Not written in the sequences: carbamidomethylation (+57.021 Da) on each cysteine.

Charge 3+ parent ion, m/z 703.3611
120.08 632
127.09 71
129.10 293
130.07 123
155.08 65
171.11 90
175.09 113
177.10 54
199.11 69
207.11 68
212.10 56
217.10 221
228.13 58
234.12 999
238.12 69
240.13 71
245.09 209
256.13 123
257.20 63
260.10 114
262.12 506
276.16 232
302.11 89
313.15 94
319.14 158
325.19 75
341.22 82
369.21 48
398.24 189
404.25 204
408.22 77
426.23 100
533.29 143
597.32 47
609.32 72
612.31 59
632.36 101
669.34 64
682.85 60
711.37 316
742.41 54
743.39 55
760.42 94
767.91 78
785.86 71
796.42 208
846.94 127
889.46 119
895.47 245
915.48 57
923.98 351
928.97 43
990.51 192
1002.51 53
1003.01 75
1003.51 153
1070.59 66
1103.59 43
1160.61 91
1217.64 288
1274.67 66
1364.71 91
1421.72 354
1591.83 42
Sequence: NFGPTGIGFGGLTQ(+0.98)QVEKKE
Confidence: very strong, 98%
Molecular formula: C94H146N24O31
Calculated monoisotopic mass: 2107.0586 Da
Error: +1.4 ppm
Intensity explained: 77%
Backbone bonds with an ion: 17 of 19
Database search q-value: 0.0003
Organism: Homo sapiens
Order taken from the database: N1-F2, K19-E20
Annotated peaks: 276.16: y2 +KE | 404.25: y3 +K | 533.29: y4 +E | 632.36: y5 +V | 760.42: y6 +Q | 889.46: y7 +Q(+0.98) | 990.51: y8 +T | 1103.59: y9 +L | 1160.61: y10 +G | 1217.64: y11 +G | 609.32: y11++ | 1364.71: y12 +F | 682.85: y12++ | 1421.72: y13 +G | 711.37: y13++ | 767.91: y14++ +I | 1591.83: y15 +G | 796.42: y15++ | 846.94: y16++ +T | 895.47: y17++ +P | 597.32: y17+++ | 923.98: y18++ +G | 262.12: b2 +NF | 319.14: b3 +G | 742.41: y6-H2O | 743.39: y6-NH3 | 245.09: b2-NH3 | 302.11: b3-NH3 | 669.34: b7-H2O | 234.12: a2 | 127.09: int(GP-CO) | 155.08: int(GP) | 171.11: int(GI) | 199.11: int(PT) | 228.13: int(QV) | 238.12: int(GPT-H2O) | 256.13: int(GPT) | 257.20: int(KK) | 313.15: int(GPTG) | 369.21: int(PTGI) | 426.23: int(PTGIG) | 120.08: imm(F)

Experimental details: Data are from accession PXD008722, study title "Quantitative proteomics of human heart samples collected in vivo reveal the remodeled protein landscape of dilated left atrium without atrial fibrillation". Sample from Homo sapiens. Sample details: material: right atrium biopsy; clinical group: mitral valve regurgitation; fraction: 11. The digestion used trypsin. Setup: Q Exactive, HCD.